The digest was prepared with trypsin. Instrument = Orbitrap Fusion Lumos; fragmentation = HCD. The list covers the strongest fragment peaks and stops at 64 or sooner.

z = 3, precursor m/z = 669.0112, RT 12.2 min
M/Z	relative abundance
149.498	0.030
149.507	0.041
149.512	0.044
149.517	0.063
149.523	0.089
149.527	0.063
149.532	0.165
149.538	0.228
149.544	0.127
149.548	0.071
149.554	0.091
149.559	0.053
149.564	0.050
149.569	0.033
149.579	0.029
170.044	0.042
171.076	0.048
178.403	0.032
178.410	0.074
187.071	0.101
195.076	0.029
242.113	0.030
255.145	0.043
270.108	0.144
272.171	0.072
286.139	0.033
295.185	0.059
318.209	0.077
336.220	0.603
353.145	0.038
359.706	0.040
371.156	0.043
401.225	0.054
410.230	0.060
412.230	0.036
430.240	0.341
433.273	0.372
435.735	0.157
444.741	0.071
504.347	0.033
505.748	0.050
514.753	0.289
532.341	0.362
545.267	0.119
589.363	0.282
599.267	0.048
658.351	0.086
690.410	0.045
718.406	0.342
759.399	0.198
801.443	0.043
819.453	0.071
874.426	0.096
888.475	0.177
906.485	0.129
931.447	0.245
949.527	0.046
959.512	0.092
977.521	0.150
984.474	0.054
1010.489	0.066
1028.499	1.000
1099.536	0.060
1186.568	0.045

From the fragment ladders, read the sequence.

Precursor m/z = 669.0112, charge = 3+, neutral mass = 2004.012 Da.

y ladder, starting at 19.018 for water plus a proton, read from the C-terminus:
y2 272.171: +253.153 = a gap consistent with P + R
y4 430.240: +158.069 = a gap consistent with A + S, or G + T
y5 545.267: +115.027 = D
y6 658.351: +113.084 = L/I
y7 759.399: +101.048 = T
y8 874.426: +115.027 = D
y9 931.447: +57.021 = G
y10 1028.499: +97.052 = P
y11 1099.536: +71.037 = A
y12 1186.568: +87.032 = S
From the last y ion to the intact peptide (MH+): 818.45 = a gap, not read here

Reading the b ions from the N-terminus, with a proton (1.007) as the start:
b1 433.273: +432.266 = Q with the terminal +304.21
b2 532.341: +99.068 = V
b3 589.363: +57.022 = G
b4 718.406: +129.043 = E
b5 819.453: +101.047 = T
b6 906.485: +87.032 = S
b7 977.521: +71.036 = A

That gives [+304.2071]-QVGETSAPGDTLD(158.069 Da)(253.153 Da); these steps do not settle the rest. L = Leu or Ile.

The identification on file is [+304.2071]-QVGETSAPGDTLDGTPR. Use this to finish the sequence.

158.069 = GT (calculated 158.069)
253.153 = PR (calculated 253.154)
The peptide's calculated mass is 2004.008 Da.

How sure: confident, 99%
Annotated peaks: 1028.499 [y10]; 433.273 [b1]; 532.341 [b2]; 718.406 [b4]; 430.240 [y4]; 514.753 [y10(2+)]; 589.363 [b3]; 931.447 [y9]; 759.399 [y7]; 888.475 [b6-H2O]; 977.521 [b7]; 270.108 [internal PGD]; 906.485 [b6]; 545.267 [y5]; 187.071 [internal GE]; 874.426 [y8]; 959.512 [b7-H2O]; 658.351 [y6]; 272.171 [y2]; 819.453 [b5]; 1010.489 [y10-H2O]; 1099.536 [y11]; 505.748 [y10-H2O(2+)]; 599.267 [internal PGDTLD]; 949.527 [a7]; 1186.568 [y12]; 690.410 [a4]; 255.145 [y2-NH3]; 801.443 [b5-H2O]; 371.156 [internal PGDT]; 412.230 [y4-H2O]; 504.347 [a2]; 286.139 [internal VGE]